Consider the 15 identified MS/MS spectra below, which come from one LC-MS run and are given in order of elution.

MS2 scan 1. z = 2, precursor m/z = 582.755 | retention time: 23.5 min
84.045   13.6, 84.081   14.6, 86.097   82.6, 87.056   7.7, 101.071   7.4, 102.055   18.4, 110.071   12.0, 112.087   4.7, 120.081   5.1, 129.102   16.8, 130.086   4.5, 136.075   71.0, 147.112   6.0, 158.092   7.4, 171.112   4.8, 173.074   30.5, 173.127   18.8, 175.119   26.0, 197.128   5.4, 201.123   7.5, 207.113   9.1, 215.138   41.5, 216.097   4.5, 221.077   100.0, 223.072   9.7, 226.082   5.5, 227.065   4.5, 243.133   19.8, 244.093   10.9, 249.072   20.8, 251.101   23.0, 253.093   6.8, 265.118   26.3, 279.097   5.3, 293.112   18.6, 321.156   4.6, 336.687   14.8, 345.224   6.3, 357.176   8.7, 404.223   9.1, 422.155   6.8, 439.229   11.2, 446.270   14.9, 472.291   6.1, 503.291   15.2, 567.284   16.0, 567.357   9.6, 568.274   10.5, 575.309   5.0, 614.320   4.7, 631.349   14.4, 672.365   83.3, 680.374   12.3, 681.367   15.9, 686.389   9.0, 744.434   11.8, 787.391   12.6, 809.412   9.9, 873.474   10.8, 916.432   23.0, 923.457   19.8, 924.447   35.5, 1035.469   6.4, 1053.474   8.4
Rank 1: C[+45.9877]VEDPETGLR [fairly high, 90%]
Peak labels: 221.077 a2, 672.365 y6, 86.097 imm. L/I, 175.119 y1, 916.432 y8, 249.072 b2, 102.055 imm. E, 446.270 y4, 336.687 y6^2+, 84.045 imm. E-18, 787.391 y7, 158.092 y1-17, 345.224 y3, 575.309 y5, 112.087 imm. R-17
Probable second peptide in the scan: YEELQVTAGR (2+, m/z 583.29): 293.112 b2, 404.223 y4, 422.155 b3, 503.291 y5, 631.349 y6, 744.434 y7, 873.474 y8

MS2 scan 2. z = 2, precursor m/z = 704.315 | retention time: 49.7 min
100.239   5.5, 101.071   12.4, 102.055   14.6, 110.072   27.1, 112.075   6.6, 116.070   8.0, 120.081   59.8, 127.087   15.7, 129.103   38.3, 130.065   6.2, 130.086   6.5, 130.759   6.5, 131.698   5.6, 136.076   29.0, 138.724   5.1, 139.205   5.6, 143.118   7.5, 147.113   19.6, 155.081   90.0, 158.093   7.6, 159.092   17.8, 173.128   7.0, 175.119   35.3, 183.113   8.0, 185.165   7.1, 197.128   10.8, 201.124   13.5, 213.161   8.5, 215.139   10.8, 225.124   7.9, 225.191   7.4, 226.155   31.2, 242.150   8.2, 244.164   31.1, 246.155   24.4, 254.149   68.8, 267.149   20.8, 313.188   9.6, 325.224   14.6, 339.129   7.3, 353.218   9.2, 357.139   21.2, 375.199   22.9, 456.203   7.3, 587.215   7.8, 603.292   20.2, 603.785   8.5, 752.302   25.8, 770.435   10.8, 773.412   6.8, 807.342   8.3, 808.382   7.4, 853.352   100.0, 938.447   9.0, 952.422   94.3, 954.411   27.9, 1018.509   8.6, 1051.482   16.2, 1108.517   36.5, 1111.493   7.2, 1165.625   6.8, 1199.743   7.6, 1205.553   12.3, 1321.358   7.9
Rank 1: DSPGVVTC[+45.9877]LDEAR [fairly high, 90%]
Peak labels: 853.352 y7, 952.422 y8, 254.149 int PGV, 1108.517 y10, 175.119 y1, 752.302 y6, 246.155 y2, 375.199 y3, 357.139 b4, 603.292 y11^2+, 1051.482 y9, 102.055 imm. E, 1205.553 y11, 353.218 int PGVV, 158.093 y1-17, 456.203 b5, 339.129 b4-18

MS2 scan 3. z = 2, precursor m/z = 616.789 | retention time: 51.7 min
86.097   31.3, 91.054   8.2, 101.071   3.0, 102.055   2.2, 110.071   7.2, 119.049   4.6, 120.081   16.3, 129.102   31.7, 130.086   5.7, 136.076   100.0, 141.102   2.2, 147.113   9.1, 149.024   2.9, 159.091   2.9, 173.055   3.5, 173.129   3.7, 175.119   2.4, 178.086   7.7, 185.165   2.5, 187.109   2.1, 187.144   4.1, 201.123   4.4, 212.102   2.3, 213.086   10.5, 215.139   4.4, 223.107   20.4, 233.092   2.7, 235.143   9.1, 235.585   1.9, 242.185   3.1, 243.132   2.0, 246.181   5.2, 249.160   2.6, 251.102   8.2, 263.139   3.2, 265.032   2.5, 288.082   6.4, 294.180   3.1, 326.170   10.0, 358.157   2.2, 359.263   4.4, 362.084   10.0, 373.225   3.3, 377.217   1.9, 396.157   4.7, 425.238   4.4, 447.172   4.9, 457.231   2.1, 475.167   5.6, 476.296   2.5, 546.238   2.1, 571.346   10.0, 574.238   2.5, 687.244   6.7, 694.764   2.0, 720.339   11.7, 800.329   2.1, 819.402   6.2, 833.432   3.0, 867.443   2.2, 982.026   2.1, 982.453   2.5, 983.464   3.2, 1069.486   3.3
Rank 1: YSYVC[+45.9877]PDLVK [fairly high, 90%]
Peak labels: 136.076 imm. Y, 129.102 y1-18, 86.097 imm. L/I, 223.107 a2, 720.339 y6, 213.086 int PD, 362.084 int C[+45.9877]PD, 571.346 y5, 326.170 int PDL, 147.113 y1, 235.143 int YV-28, 251.102 b2, 819.402 y7, 130.086 y1-17, 475.167 int C[+45.9877]PDL, 246.181 y2, 396.157 b3-18, 359.263 y3, 425.238 int PDLV, 1069.486 y9, 263.139 int YV, 233.092 b2-18

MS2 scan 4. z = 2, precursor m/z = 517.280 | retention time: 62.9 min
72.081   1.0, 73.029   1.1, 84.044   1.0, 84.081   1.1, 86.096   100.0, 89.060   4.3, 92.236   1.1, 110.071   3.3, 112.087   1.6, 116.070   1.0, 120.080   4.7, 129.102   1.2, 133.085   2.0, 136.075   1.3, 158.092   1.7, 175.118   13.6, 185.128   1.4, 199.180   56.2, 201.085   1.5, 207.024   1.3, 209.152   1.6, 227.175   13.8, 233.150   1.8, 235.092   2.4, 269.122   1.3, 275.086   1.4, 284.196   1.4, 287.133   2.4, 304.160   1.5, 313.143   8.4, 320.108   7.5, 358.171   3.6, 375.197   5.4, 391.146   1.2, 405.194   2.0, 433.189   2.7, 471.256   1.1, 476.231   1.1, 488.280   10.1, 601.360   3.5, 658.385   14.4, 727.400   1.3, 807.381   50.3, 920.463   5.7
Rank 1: LLC[+45.9877]GLLAER [fairly high, 90%]
Peak labels: 86.096 imm. L/I, 199.180 a2, 807.381 y7, 658.385 y6, 227.175 b2, 175.118 y1, 488.280 y4, 320.108 int LC[+45.9877]G, 920.463 y8, 375.197 y3, 358.171 y3-17, 601.360 y5, 433.189 b4, 287.133 y2-17, 405.194 a4, 158.092 y1-17, 112.087 imm. R-17, 304.160 y2, 201.085 int AE, 284.196 int GLL, 185.128 int LA, 207.024 int C[+45.9877]G, 471.256 y4-17, 84.044 imm. E-18

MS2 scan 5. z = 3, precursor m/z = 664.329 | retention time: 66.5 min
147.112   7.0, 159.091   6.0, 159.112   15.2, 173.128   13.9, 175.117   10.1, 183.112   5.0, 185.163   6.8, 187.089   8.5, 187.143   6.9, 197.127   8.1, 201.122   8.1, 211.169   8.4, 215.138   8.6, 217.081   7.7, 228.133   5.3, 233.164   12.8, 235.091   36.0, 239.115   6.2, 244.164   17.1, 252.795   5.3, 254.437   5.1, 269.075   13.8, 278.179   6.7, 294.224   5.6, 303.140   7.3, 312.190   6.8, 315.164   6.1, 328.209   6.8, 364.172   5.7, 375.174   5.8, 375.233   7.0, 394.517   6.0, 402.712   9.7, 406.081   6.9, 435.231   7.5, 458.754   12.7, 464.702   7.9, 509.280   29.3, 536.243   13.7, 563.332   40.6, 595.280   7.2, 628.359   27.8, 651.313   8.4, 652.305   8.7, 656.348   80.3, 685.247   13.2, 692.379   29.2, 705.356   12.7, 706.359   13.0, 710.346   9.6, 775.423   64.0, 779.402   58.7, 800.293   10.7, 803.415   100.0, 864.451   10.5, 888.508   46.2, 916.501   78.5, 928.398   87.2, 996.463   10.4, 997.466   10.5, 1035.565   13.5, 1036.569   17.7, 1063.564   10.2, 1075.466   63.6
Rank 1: RPPSAFFLFC[+45.9877]SEYRPK [fairly high, 90%]
Peak labels: 803.415 b7, 928.398 y7, 656.348 b6, 916.501 b8, 775.423 a7, 1075.466 y8, 779.402 y6, 888.508 a8, 563.332 y4, 509.280 b5, 628.359 a6, 244.164 y2, 536.243 int SEYR, 458.754 b8^2+, 1063.564 b9, 464.702 y7^2+, 217.081 int SE, 147.112 y1

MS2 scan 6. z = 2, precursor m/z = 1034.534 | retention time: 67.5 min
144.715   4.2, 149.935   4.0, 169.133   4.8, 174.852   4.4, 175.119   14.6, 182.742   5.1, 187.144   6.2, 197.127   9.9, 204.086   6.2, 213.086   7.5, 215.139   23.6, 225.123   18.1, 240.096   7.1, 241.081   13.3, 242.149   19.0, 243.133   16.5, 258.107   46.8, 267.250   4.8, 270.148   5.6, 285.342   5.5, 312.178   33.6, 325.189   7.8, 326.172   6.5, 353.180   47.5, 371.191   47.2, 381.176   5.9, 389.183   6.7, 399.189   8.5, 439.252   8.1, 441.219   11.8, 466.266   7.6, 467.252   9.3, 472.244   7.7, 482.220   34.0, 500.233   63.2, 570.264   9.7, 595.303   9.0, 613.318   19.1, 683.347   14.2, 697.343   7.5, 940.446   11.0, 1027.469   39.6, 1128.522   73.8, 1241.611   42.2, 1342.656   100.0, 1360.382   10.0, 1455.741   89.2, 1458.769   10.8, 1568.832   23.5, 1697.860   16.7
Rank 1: ELQEIITLTSQELEEHR [high, 99%]
Monoisotopic mass: 2067.0484 Da | Explained intensity: 82% | Order taken from the database: E1-L2, Q11-E12
Peak labels: 1342.656 y11, 1455.741 y12, 1128.522 y9, 500.233 b4, 353.180 b3-18, 371.191 b3, 258.107 int QE, 1241.611 y10, 1027.469 y8, 482.220 b4-18, 312.178 y2, 215.139 a2, 1568.832 y13, 613.318 b5, 242.149 int LQ, 225.123 b2-18, 1697.860 y14, 243.133 b2, 175.119 y1, 683.347 y5, 441.219 y3, 940.446 y7, 570.264 y4, 595.303 b5-18, 240.096 int QE-18

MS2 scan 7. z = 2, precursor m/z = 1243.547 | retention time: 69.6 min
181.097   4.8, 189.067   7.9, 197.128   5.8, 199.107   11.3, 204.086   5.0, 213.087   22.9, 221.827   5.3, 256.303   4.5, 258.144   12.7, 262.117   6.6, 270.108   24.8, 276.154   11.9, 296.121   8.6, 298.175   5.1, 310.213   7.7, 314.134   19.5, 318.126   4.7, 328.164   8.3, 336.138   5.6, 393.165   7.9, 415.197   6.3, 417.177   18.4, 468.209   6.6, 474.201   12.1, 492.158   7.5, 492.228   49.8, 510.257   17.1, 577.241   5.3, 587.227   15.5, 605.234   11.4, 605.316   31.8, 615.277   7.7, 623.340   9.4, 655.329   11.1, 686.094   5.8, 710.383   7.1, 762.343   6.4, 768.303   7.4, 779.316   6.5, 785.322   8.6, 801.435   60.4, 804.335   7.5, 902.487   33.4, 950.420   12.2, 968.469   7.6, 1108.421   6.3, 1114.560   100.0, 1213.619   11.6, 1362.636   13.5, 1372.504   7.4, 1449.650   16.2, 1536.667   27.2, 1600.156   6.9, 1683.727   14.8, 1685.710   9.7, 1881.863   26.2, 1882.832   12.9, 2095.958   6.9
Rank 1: MGFGPDPTFSSC[+45.9877]VPDTPVISEEK [fairly high, 90%]
Peak labels: 1114.560 y10, 801.435 y7, 492.228 y4, 902.487 y8, 605.316 y5, 1536.667 y14, 1881.863 y17, 270.108 int GPD, 213.087 int PD, 314.134 int DPT, 417.177 int FGPD, 510.257 int PDTPV, 1449.650 y13, 587.227 b6-18, 1362.636 y12, 258.144 y2-18, 950.420 b9, 276.154 y2, 1213.619 y11, 605.234 b6, 199.107 int PT, 655.329 int PVISEE, 623.340 int PDTPVI, 296.121 int DPT-18, 785.322 b8-18, 393.165 b4, 189.067 b2, 310.213 int PVI, 262.117 int GFG, 197.128 int VP, 336.138 b3, 577.241 a6, 298.175 int TPV, 181.097 int PT-18, 318.126 b3-18

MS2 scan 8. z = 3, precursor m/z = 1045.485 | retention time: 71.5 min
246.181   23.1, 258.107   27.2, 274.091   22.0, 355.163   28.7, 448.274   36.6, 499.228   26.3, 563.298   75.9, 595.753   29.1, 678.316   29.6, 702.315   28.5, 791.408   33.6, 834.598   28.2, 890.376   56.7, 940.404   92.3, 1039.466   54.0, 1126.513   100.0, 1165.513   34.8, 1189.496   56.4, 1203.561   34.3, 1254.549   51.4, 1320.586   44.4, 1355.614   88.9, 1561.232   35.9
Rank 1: GQFHEYQESTIGAAFLTQSVC[+45.9877]LDDTTVK [fairly high, 90%]
Peak labels: 1126.513 y10, 940.404 y8, 1355.614 y12, 563.298 y5, 890.376 b7, 1189.496 b10-18, 1039.466 y9, 1254.549 y11, 1320.586 b11, 448.274 y4, 791.408 y7, 678.316 y12^2+, 595.753 b10-17^2+, 258.107 int QE, 246.181 y2

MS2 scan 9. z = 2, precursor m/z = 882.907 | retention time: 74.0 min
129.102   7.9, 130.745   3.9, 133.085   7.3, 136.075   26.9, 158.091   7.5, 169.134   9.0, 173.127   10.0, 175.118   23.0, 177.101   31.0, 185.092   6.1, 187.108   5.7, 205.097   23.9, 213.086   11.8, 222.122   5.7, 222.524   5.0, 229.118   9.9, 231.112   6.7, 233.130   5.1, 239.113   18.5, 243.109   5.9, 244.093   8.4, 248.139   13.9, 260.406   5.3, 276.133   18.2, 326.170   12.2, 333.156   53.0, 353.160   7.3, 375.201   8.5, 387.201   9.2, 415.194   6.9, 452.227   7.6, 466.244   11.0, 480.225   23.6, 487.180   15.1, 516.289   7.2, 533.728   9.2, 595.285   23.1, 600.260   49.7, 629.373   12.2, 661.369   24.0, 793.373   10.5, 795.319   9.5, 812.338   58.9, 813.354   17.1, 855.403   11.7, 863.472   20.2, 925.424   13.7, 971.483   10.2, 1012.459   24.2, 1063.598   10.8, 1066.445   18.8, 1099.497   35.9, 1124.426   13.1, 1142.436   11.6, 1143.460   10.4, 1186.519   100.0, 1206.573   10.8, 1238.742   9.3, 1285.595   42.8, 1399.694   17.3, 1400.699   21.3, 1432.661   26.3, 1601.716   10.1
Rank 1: GFQFVSSSLPDIC[+45.9877]YR [fairly high, 90%]
Peak labels: 1186.519 y10, 812.338 y6, 333.156 b3, 600.260 y4, 1285.595 y11, 1099.497 y9, 177.101 a2, 136.075 imm. Y, 1432.661 y12, 1012.459 y8, 205.097 b2, 480.225 b4, 175.118 y1, 276.133 int FQ, 487.180 y3, 248.139 int FQ-28, 925.424 y7, 326.170 int LPD, 213.086 int PD, 229.118 int DI, 795.319 y6-17, 375.201 int QFV, 452.227 a4, 158.091 y1-17, 185.092 int PD-28, 187.108 int VS

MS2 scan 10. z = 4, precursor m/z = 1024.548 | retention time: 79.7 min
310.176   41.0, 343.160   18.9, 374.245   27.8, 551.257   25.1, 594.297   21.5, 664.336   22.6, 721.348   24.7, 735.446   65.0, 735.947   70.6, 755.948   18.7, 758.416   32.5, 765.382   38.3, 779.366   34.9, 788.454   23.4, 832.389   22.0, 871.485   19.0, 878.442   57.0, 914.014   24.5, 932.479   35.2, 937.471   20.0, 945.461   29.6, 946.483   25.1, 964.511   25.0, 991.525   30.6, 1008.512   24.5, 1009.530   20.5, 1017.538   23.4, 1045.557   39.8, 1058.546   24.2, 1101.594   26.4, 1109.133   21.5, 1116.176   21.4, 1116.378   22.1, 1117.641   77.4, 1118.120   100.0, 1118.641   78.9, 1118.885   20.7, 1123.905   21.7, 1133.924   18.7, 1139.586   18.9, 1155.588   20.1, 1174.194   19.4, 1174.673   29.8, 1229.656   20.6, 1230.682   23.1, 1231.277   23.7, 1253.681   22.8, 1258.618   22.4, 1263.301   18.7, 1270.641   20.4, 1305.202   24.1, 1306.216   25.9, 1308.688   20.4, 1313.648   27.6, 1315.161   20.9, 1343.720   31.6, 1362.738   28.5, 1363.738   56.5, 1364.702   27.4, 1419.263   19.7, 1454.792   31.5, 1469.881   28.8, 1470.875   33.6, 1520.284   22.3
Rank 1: KDGNASGTTLLEALDC[+45.9877]ILPPTRPTDKPLRLPLQDVYK [fairly high, 90%]
Peak labels: 1117.641 y19^2+, 735.947 y12^2+ isotope, 735.446 y12^2+, 310.176 y2, 1470.875 y12 isotope, 1454.792 y25^2+, 945.461 b10, 1469.881 y12, 1362.738 y23^2+, 1313.648 b25^2+, 1058.546 b11, 1305.202 y22^2+, 1258.618 b13, 832.389 b9, 1109.133 y19-17^2+, 594.297 b12^2+, 1229.656 b34^3+, 1419.263 y24^2+, 1174.194 y20^2+, 343.160 int QDV

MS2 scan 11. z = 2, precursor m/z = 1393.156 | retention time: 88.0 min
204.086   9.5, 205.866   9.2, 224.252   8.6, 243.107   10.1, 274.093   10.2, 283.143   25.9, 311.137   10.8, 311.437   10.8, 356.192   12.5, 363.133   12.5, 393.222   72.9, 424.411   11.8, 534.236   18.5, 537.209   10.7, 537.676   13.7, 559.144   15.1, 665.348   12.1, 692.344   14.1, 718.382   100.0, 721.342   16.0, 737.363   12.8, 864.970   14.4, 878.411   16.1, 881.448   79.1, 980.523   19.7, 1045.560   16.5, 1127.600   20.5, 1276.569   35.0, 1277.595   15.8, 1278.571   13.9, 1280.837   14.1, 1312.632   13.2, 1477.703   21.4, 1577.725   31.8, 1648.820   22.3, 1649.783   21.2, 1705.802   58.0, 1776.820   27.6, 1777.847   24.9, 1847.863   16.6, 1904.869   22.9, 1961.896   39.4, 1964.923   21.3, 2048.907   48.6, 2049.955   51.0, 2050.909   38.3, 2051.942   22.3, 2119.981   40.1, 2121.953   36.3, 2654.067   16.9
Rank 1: YFAGNLASGGAAGATSLC[+45.9877]FVYPLDFAR [fairly high, 90%]
Peak labels: 718.382 y6, 881.448 y7, 393.222 y3, 1705.802 y15, 2049.955 b21-18, 2048.907 y20, 2119.981 y21, 1961.896 y19, 2050.909 b21-17, 1276.569 y10, 1577.725 y13, 1776.820 y16, 283.143 a2, 1904.869 b20, 1127.600 y9, 980.523 y8, 1847.863 y17, 737.363 b7, 356.192 int AGNL, 311.137 b2, 243.107 int AGN

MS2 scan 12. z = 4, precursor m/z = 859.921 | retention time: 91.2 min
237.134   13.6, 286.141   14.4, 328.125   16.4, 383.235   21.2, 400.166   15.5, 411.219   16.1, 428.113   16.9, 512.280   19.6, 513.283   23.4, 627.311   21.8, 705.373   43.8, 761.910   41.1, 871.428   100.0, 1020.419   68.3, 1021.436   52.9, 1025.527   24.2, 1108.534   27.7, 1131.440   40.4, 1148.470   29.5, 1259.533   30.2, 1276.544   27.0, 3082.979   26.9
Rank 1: DLGEEHFKGLVLIAFSQYLQQC[+45.9877]PFDEHVK [fairly high, 90%]
Peak labels: 871.428 y7, 1020.419 y8, 761.910 b14^2+, 1131.440 y9-17, 1259.533 y10-17, 1148.470 y9, 1108.534 b10-18, 1276.544 y10, 627.311 y5, 383.235 y3, 512.280 y4, 286.141 b3, 237.134 int HV

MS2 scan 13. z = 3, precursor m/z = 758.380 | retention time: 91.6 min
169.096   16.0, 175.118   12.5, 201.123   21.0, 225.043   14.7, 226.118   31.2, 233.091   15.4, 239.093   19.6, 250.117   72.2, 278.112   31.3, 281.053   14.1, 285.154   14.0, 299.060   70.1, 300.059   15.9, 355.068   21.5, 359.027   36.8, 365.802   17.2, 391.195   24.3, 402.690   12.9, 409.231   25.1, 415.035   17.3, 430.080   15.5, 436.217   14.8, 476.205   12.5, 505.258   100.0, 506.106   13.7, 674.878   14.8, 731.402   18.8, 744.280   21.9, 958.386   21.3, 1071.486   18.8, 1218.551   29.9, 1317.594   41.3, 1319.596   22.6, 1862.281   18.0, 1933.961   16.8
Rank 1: NYLPAINGIVFLVDC[+45.9877]ADHPR [fairly high, 90%]
Peak labels: 250.117 a2, 1317.594 y11, 278.112 b2, 1218.551 y10, 409.231 y3, 391.195 b3, 744.280 y6, 958.386 y8, 1071.486 y9, 285.154 int ING, 175.118 y1

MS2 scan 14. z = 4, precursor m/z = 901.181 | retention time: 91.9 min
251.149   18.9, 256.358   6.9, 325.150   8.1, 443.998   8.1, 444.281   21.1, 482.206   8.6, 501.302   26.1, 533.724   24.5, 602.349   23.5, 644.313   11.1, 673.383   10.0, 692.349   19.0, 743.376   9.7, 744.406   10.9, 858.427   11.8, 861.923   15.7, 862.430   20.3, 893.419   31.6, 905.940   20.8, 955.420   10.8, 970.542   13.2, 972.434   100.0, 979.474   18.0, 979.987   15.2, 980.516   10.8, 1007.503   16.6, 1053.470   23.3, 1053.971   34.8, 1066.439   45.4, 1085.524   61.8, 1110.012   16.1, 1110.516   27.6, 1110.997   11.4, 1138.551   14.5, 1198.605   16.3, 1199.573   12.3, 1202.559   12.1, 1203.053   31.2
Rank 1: HLYTLDGGDIINALC[+45.9877]FSPNRYWLC[+45.9877]AATGPSIK [fairly high, 90%]
Peak labels: 972.434 b9, 1085.524 b10, 1053.971 y18^2+ isotope, 893.419 y9, 1203.053 y21^2+ isotope, 1110.516 y19^2+ isotope, 501.302 y5, 602.349 y6, 1053.470 y18^2+, 444.281 y4, 862.430 y15^2+ isotope, 692.349 b13^2+, 251.149 b2, 1198.605 b11, 1110.012 y19^2+, 861.923 y15^2+, 1202.559 y21^2+, 673.383 y7, 743.376 b6

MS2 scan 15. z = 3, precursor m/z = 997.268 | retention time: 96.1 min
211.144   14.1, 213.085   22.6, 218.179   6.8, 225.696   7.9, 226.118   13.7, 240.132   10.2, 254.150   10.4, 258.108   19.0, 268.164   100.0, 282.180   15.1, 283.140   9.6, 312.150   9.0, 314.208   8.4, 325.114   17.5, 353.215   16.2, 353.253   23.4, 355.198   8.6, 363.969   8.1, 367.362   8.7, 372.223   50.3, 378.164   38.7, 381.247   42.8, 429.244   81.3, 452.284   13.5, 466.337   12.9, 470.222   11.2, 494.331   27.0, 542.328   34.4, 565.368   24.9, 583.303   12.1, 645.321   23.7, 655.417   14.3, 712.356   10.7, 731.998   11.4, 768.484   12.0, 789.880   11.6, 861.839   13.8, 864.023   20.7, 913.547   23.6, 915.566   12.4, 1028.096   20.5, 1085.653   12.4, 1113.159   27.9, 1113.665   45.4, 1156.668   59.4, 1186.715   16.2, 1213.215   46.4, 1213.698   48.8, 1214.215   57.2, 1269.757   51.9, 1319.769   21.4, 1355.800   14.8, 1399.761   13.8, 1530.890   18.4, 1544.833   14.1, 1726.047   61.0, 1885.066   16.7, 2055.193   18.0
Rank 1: LAPAVLLSGLTEVPVPTRFLFLLLGPAGK [high, 98%]
Monoisotopic mass: 2988.7780 Da | Explained intensity: 59% | Order taken from the database: L1-P3, G9-L10, T11-V13, P14-L20, P26-K29
Peak labels: 268.164 int PAV, 429.244 y5, 1726.047 y16, 1156.668 y22^2+, 1269.757 y24^2+, 372.223 y4, 1213.215 y23^2+, 1113.665 y21^2+ isotope, 381.247 int PAVL, 542.328 y6, 1113.159 y21^2+, 494.331 int PAVLL, 565.368 b6, 1028.096 y19^2+, 2055.193 y19, 353.215 b4, 282.180 b3, 655.417 y7, 226.118 int GPA, 452.284 b5, 915.566 y9, 768.484 y8, 240.132 int APA, 283.140 int GPAG, 355.198 y4-17, 314.208 int LLS

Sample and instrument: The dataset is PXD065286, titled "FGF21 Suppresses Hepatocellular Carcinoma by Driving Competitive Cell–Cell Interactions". The analysed material came from Canis lupus familiaris. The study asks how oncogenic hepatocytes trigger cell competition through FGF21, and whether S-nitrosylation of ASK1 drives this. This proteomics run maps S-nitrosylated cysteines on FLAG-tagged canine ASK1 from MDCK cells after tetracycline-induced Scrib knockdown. Conditions of this sample: strain: MDCK; material: cells; genotype: FLAG-tagged ASK1 stable expression with tetracycline-inducible Scrib shRNA; extract: biotin switch, anti-FLAG immunoprecipitation of ASK1, trypsin digest. Protease for the digest: trypsin. Spectra from Q Exactive.